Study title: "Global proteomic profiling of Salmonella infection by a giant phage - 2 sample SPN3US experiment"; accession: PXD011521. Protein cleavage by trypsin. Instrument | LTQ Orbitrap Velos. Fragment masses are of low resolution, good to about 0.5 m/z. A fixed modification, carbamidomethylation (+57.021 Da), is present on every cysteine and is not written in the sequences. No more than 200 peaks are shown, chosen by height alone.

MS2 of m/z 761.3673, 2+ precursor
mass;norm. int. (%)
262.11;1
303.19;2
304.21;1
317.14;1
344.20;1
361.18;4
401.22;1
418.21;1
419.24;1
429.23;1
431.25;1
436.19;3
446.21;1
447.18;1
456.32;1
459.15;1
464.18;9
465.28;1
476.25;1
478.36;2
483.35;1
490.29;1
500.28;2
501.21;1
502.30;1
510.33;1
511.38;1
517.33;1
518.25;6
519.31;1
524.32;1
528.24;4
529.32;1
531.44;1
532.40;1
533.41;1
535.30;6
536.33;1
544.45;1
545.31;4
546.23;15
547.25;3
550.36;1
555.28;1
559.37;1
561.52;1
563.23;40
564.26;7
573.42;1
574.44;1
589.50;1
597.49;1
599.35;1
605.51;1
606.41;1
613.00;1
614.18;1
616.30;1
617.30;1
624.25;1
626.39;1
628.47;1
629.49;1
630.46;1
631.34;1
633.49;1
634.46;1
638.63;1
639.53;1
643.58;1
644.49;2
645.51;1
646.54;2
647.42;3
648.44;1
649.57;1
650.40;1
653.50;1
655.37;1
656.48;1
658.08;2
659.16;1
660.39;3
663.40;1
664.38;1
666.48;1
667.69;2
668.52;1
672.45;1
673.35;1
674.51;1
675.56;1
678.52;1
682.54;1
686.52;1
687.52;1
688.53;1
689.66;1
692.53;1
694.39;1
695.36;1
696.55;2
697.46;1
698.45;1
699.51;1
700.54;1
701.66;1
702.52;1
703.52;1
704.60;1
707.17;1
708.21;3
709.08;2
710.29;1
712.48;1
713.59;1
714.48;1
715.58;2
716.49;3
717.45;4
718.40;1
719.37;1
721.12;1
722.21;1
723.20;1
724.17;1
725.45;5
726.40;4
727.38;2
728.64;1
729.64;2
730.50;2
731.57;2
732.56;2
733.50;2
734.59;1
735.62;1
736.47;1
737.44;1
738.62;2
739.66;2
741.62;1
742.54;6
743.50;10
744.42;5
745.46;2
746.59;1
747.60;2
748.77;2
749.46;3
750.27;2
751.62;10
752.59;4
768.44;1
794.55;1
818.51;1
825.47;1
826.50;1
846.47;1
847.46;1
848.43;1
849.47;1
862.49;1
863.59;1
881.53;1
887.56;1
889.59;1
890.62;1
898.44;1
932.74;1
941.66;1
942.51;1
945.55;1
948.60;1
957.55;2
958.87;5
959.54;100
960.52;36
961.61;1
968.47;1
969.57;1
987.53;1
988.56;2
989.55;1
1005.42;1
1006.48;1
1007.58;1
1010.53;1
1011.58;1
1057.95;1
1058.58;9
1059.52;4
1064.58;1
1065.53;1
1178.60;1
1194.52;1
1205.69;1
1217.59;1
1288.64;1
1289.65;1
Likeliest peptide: SDNFVPIDTEAVSK (99%)
Mods: none | Chemical formula: C66H104N16O25 | Calculated monoisotopic mass: 1520.7359 Da | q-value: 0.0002 | Neutral mass: 1520.720 Da
Labelled peaks:
y9 959.54
b5 563.23
y9 M+1 960.52
b5-NH3 546.23
b4 464.18
y10 1058.58
b5 M+1 564.26
a5 535.30
b5-H2O 545.31
y10 M+1 1059.52
b5-NH3 M+1 547.25
y7 749.46
a4 436.19
b4 M+1 465.28